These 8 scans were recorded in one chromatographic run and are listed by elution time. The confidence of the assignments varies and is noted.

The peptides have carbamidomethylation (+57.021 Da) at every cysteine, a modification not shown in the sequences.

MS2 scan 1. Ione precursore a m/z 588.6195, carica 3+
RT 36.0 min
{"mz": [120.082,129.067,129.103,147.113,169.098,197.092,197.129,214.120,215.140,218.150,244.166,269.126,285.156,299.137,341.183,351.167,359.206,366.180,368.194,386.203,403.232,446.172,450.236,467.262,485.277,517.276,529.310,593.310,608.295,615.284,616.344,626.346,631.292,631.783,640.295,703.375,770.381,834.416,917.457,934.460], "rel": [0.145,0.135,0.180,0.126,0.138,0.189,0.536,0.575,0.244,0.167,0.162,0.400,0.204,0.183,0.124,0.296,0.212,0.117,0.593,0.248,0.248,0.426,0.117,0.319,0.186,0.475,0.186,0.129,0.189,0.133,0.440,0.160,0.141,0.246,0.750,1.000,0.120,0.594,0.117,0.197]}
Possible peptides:
1. VNATVPSNM[+15.9949]MSVNGQAK [very strong, 98%]
PTMs: oxidation on M9
Matched intensity: 73%
Backbone bonds with an ion: 11 of 16
Precursor neutral mass: 1762.837 Da
Order taken from the database: V1-N2, P6-M9, G14-Q15
Interpreted peaks: {"y1": 147.113, "y2": 218.150, "y4": 403.232, "y5": 517.276, "y6": 616.344, "y7": 703.375, "y8": 834.416, "y12^2": 640.295, "b2": 214.120, "b3": 285.156, "b4": 386.203, "b5": 485.277, "y1-H2O": 129.103, "y9-CH4SO": 917.457, "y12-CH4SO^2": 608.295, "y12-H2O^2": 631.292, "y12-NH3^2": 631.783, "b2-NH3": 197.092, "b4-H2O": 368.194, "b5-H2O": 467.262, "VP internal": 197.129, "PSN internal": 299.137, "PSNM[+15.9949] internal": 446.172}

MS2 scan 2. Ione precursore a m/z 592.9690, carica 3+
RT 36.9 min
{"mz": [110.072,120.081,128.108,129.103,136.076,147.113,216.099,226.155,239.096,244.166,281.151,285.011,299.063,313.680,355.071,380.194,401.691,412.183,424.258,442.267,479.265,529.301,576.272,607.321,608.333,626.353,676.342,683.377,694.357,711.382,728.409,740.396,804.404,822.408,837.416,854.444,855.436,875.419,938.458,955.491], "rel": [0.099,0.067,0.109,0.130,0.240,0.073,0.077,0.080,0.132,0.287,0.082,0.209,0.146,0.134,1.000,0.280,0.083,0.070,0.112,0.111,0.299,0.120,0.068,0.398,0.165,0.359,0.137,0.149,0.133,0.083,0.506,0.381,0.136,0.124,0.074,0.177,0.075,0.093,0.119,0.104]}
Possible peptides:
1. [+42.0106]-LSHVQSQTNGGPSPTPK [very strong, 99%]
PTMs: acetylation on the N-terminus
Matched intensity: 59%
Backbone bonds with an ion: 13 of 16
Precursor neutral mass: 1775.885 Da
Order taken from the database: L1-H3, P14-T15
Interpreted peaks: {"y1": 147.113, "y2": 244.166, "y4": 442.267, "y5": 529.301, "y6": 626.353, "y6^2": 313.680, "y7": 683.377, "y8": 740.396, "y9": 854.444, "y10": 955.491, "b3": 380.194, "b4": 479.265, "b5": 607.321, "b6": 694.357, "b7": 822.408, "b11^2": 576.272, "y1-H2O": 129.103, "y2-H2O": 226.155, "y4-H2O": 424.258, "y9-NH3": 837.416, "y10-NH3": 938.458, "b6-H2O": 676.342, "b7-H2O": 804.404, "a1": 128.108, "QS internal": 216.099, "imm(H)": 110.072}

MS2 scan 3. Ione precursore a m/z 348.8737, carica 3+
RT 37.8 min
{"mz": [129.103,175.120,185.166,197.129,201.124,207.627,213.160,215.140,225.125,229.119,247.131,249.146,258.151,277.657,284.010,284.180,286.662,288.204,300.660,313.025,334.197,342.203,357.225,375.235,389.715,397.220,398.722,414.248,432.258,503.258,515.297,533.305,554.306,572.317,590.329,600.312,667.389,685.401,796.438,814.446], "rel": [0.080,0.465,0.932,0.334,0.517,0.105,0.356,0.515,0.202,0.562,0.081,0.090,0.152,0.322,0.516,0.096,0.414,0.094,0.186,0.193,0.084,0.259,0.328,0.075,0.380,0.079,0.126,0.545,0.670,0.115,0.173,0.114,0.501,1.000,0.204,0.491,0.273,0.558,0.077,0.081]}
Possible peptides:
1. LVELGTGSLR [very strong, 99%]
PTMs: none
Matched intensity: 62%
Backbone bonds with an ion: 8 of 9
Precursor neutral mass: 1043.599 Da
Order taken from the database: L1-V2
Interpreted peaks: {"y1": 175.120, "y2": 288.204, "y3": 375.235, "y4": 432.258, "y5": 533.305, "y6": 590.329, "b2": 213.160, "b3": 342.203, "y3-H2O": 357.225, "y4-H2O": 414.248, "y4-H2O^2": 207.627, "y5-H2O": 515.297, "y5-H2O^2": 258.151, "y6-H2O": 572.317, "y6-H2O^2": 286.662, "y7-H2O": 685.401, "y8-H2O": 814.446, "a2": 185.166, "SL internal": 201.124, "VE internal": 229.119}

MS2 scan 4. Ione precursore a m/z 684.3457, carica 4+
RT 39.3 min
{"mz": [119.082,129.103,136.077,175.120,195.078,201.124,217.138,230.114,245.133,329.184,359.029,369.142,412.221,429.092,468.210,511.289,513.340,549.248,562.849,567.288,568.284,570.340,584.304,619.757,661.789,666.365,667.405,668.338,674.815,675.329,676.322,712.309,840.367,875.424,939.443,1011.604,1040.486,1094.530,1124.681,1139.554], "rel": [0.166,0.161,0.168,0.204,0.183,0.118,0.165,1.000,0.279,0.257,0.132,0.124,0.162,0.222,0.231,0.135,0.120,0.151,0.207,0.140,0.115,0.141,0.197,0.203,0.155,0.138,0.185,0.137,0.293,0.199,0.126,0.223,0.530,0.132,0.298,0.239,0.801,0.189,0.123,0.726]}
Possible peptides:
1. N[+0.9840]GTLPWLRPDSKTQVTVQYMQDR [moderate, 75%]
2. NGTLPWLRPDSKTQ[+0.9840]VTVQYMQDR [very weak, 10%]
3. NGTLPWLRPDSKTQVTVQYMQDR as its M+1 isotope [very weak, 5%]
Precursor neutral mass: 2733.354 Da
Interpreted peaks for the first candidate: {"y1": 175.120, "y4": 549.248, "y5": 712.309, "y6": 840.367, "y7": 939.443, "y8": 1040.486, "y9": 1139.554, "y11-NH3^2": 676.322, "b10-H2O^2": 567.288, "TQV internal": 329.184, "imm(Y)": 136.077}

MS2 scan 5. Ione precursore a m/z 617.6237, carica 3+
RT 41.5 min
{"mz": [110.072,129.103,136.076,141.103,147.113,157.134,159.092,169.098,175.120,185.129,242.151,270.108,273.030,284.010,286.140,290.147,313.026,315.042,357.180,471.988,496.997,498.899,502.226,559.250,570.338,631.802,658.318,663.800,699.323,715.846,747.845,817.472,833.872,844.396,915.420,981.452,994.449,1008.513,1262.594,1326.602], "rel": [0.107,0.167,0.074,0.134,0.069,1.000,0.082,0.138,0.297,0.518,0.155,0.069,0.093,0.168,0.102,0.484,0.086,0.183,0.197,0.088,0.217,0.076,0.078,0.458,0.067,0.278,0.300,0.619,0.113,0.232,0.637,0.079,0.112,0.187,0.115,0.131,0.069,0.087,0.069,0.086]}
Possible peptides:
1. ALGDPAPTM[+15.9949]HWVGPDDR [very strong, 99%]
PTMs: oxidation on M9
Matched intensity: 80%
Backbone bonds with an ion: 12 of 16
Precursor neutral mass: 1849.849 Da
Order taken from the database: A1-L2, P7-M9, P14-D15
Interpreted peaks: {"y1": 175.120, "y2": 290.147, "y4": 502.226, "y5": 559.250, "y6": 658.318, "y7": 844.396, "y8": 981.452, "y11": 1326.602, "y11^2": 663.800, "y12^2": 699.323, "y13^2": 747.845, "y15^2": 833.872, "b2": 185.129, "b3": 242.151, "b4": 357.180, "y11-CH4SO": 1262.594, "y11-CH4SO^2": 631.802, "y13-CH4SO^2": 715.846, "a2": 157.134, "PA-CO internal": 141.103, "PA internal": 169.098, "GDP internal": 270.108, "LGD internal": 286.140, "imm(H)": 110.072, "imm(W)": 159.092}

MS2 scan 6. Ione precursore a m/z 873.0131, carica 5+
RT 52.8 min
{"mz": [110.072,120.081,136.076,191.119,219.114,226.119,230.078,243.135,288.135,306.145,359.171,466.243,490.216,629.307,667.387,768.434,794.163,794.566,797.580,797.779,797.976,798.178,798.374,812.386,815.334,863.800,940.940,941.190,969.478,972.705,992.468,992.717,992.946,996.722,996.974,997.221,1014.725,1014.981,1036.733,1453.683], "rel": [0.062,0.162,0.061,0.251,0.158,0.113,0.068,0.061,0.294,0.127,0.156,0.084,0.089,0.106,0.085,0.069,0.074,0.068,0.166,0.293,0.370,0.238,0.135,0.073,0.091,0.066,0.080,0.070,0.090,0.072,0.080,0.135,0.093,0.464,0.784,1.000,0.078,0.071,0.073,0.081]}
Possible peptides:
1. AFSAPQNSESQAHVSGGGDDSSRPTVWYHETLEWLKEEK as its M+1 isotope [weak, 60%]
Precursor neutral mass: 4360.029 Da (M+1 peak)
Interpreted peaks: {"y25^2": 1453.683, "b2": 219.114, "b3": 306.145, "b3-H2O": 288.135, "b4-H2O": 359.171, "a2": 191.119, "GGD internal": 230.078, "imm(H)": 110.072, "imm(F)": 120.081, "imm(Y)": 136.076}

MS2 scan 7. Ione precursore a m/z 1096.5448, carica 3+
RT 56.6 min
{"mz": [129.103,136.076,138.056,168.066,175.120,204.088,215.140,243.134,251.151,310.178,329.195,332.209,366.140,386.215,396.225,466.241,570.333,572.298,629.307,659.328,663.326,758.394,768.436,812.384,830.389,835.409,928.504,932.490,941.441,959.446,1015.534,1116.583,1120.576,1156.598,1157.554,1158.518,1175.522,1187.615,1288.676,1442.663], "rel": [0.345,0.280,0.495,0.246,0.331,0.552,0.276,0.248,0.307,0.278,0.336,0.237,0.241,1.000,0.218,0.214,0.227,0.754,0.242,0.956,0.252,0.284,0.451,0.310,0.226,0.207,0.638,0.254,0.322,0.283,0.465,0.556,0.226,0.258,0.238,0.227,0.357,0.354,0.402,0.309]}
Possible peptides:
1. TAAEGEGTLESEPAVQVTEVTATSGLVSWGPGR as its M+1 isotope [strong, 90%]
PTMs: none
Matched intensity: 58%
Backbone bonds with an ion: 15 of 32
Precursor neutral mass: 3286.613 Da (M+1 peak)
Order taken from the database: T1-L9, S11-E12, P13-V15, Q16-V20, G25-L26, P31-G32
Interpreted peaks: {"y1": 175.120, "y3": 329.195, "y4": 386.215, "y5": 572.298, "y6": 659.328, "y7": 758.394, "y9": 928.504, "y10": 1015.534, "y11": 1116.583, "y12": 1187.615, "y13": 1288.676, "b9": 830.389, "b10": 959.446, "b12": 1175.522, "b15": 1442.663, "b9-H2O": 812.384, "TL internal": 215.140, "LE internal": 243.134, "PAVQ internal": 396.225}

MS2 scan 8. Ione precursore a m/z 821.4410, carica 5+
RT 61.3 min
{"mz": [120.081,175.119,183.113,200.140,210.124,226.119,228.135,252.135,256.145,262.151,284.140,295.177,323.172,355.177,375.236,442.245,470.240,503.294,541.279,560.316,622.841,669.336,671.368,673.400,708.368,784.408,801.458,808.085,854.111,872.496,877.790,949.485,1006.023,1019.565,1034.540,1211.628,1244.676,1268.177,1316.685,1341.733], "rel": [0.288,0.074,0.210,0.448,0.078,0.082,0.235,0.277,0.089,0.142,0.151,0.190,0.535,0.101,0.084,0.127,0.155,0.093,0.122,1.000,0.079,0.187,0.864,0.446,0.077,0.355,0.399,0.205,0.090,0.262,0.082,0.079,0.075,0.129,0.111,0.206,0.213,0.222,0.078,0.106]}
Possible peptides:
1. QVPWAGIGAMPALHTLNLDHNLIDALPPGAFAQLGQLSR [strong, 90%]
PTMs: none
Matched intensity: 75%
Backbone bonds with an ion: 13 of 38
Precursor neutral mass: 4102.169 Da
Order taken from the database: Q1-V2, P3-H20, N21-L26, P28-A30
Interpreted peaks: {"y1": 175.119, "y2": 262.151, "y3": 375.236, "y4": 503.294, "y5": 560.316, "y6": 673.400, "y7": 801.458, "y8": 872.496, "y9": 1019.565, "y12": 1244.676, "y12^2": 622.841, "y13": 1341.733, "y13^2": 671.368, "b2": 228.135, "b20^3": 708.368, "b2-H2O": 210.124, "a2": 200.140, "PGA internal": 226.119, "PPG internal": 252.135, "PW-CO internal": 256.145, "PW internal": 284.140, "PPGA internal": 323.172, "PWA internal": 355.177, "PPGAF internal": 470.240, "PPGAFA internal": 541.279, "imm(F)": 120.081}

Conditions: Origin (species): Homo sapiens. Peptides were produced with trypsin as the protease. Fragmentation mode: HCD.